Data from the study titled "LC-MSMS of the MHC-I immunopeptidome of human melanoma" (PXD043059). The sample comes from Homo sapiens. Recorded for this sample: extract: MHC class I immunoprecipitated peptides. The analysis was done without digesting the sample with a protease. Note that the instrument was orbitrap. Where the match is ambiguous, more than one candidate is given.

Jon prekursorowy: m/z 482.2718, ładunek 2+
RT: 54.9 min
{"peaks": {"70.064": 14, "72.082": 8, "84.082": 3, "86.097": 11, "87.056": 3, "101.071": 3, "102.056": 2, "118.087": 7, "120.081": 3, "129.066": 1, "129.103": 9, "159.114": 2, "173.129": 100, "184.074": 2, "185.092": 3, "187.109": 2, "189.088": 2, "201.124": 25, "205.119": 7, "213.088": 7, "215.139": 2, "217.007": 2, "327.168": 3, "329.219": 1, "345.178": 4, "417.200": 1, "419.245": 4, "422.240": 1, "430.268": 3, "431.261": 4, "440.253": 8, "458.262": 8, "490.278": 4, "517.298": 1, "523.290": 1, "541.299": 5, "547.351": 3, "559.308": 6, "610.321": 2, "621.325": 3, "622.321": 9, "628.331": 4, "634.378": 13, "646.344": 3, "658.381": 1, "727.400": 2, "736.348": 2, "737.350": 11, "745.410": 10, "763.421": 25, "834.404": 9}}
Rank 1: SLESKLTSV 99%
Calculated mass: 962.5284 Da
Precursor error: +0.6 ppm
Protein's organism: Homo sapiens
Precursor neutral mass: 962.529 Da
Order not fixed by the main ion series: S1-L2
Fragment annotation: 72.082 Imm-V; 84.082 Imm-K-NH3; 86.097 Imm-L/I; 102.056 Imm-E; 118.087 y1; 173.129 a2; 187.109 y2-H2O; 189.088 int TS; 201.124 b2; 205.119 y2; 215.139 int LT; 327.168 int ESK-H2O; 329.219 int SKL; 345.178 int ESK; 417.200 b4; 419.245 y4; 430.268 int SKLT; 458.262 int LESK; 547.351 y5; 634.378 y6; 658.381 b6; 745.410 y7-H2O; 763.421 y7